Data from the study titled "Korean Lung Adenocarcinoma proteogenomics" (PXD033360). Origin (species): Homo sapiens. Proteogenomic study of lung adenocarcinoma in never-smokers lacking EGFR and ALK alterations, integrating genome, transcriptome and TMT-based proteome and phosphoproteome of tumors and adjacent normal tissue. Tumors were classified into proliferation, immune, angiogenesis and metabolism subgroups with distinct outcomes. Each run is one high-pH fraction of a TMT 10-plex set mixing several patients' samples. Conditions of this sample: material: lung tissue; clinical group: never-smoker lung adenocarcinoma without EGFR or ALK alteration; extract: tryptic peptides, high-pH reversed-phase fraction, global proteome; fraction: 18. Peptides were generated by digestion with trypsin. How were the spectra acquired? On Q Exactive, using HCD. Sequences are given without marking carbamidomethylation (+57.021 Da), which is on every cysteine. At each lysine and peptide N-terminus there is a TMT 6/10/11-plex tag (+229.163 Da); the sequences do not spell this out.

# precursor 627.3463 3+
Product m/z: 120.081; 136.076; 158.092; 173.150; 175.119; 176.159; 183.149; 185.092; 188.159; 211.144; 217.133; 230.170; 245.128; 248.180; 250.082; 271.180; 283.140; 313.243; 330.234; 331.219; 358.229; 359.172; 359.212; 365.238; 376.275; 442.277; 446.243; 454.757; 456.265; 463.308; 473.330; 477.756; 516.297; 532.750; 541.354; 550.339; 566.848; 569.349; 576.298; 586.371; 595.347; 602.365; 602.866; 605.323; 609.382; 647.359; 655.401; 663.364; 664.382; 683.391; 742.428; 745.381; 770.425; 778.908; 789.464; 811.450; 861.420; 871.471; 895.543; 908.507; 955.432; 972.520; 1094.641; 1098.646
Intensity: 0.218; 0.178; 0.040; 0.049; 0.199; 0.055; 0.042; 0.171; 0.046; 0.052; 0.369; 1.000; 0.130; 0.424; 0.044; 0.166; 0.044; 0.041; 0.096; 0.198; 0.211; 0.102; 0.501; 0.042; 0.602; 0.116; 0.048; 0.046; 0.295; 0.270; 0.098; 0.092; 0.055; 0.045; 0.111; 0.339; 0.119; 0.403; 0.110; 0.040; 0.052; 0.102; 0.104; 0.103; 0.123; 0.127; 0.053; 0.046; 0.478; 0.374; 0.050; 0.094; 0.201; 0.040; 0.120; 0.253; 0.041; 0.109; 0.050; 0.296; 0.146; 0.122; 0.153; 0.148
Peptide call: EPINSTTPFNSSK (prob. 99%)
Precursor mass error: +4.1 ppm | Matched intensity: 64% | Neutral mass: 1879.017 Da
Annotation: intact tag at 230.170; y1 at 376.275; b1 at 359.212; y4 at 664.382; b3 at 569.349; b4 at 683.391; int(PF-CO) at 217.133; y3 at 550.339; y6 at 908.507; b2 at 456.265; y2 at 463.308; y5 at 811.450; immonium F at 120.081; b5 at 770.425; a1 at 331.219; int(PF) at 245.128; y4-NH3 at 647.359; b7 at 972.520; a3 at 541.354; b6 at 871.471; int(PFN) at 359.172; a4 at 655.401; int(PI) at 211.144; a5 at 742.428; y6-NH3^2+ at 446.243; y6^2+ at 454.757; int(PI-CO) at 183.149